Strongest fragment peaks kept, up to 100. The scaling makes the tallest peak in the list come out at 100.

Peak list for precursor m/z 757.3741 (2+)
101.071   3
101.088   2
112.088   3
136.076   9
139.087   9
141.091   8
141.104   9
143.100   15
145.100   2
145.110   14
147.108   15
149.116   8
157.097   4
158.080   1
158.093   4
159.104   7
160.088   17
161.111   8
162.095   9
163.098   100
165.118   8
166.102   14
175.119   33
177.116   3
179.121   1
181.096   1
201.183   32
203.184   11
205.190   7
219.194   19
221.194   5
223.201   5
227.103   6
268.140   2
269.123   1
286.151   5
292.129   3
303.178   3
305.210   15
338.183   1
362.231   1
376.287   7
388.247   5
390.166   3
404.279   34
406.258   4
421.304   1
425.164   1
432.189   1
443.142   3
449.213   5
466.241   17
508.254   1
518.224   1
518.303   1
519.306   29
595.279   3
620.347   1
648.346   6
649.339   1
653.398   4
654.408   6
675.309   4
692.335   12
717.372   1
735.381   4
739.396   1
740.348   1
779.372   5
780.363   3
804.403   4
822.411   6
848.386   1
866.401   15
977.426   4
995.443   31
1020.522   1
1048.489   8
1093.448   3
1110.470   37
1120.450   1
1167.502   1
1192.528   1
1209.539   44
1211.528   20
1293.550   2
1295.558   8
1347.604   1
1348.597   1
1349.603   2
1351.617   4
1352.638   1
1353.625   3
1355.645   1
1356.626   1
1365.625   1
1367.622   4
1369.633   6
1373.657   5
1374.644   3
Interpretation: (+304.21)-VDESSPEYQR
Confidence in the match: firm, 99%
Theoretical neutral mass: 1512.7363 Da
Precursor error: -1.8 ppm
Explained intensity: 38%
Measured neutral mass: 1512.734 Da
Residues the ladder does not order: none
Fragment annotation: y1 = 175.119, y2 = 303.178, y3 = 466.241, y4 = 595.279, y5 = 692.335, y6 = 779.372, y7 = 866.401, y8 = 995.443, y9 = 1110.470, b1 = 404.279, b2 = 519.306, b3 = 648.346, b4 = 735.381, b5 = 822.411, y1-NH3 = 158.093, y2-NH3 = 286.151, y3-NH3 = 449.213, y5-NH3 = 675.309, y7-H2O = 848.386, y8-H2O = 977.426, y9-NH3 = 1093.448, b4-H2O = 717.372, b5-H2O = 804.403, a1 = 376.287, a3 = 620.347, int. PEY = 390.166, int. PEYQ = 518.224, immonium Q = 101.071, immonium R-NH3 = 112.088, immonium Y = 136.076, intact tag = 305.210

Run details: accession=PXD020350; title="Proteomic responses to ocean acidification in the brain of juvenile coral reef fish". Sample organism: Acanthochromis polyacanthus. The study examines how elevated CO2 (short-term, long-term developmental and inter-generational exposure) affects the brain proteome of 5-week-old juvenile spiny damselfish whose parents were either behaviourally sensitive or tolerant to elevated CO2. Pools of three brains per treatment and parental phenotype were labelled with iTRAQ 8-plex, giving two experiments (two family lines) each mixing four CO2 treatments for two parental phenotypes. Conditions of this sample: material: whole brain; time: juvenile, 5 weeks old; extract: protein, tryptic peptides, SCX fractionated; mixed channels: control and elevated CO2 (short-term, long-term, inter-generational) for sensitive and tolerant parental phenotypes. The proteins were cleaved with trypsin. The peptides were measured on Q Exactive HF.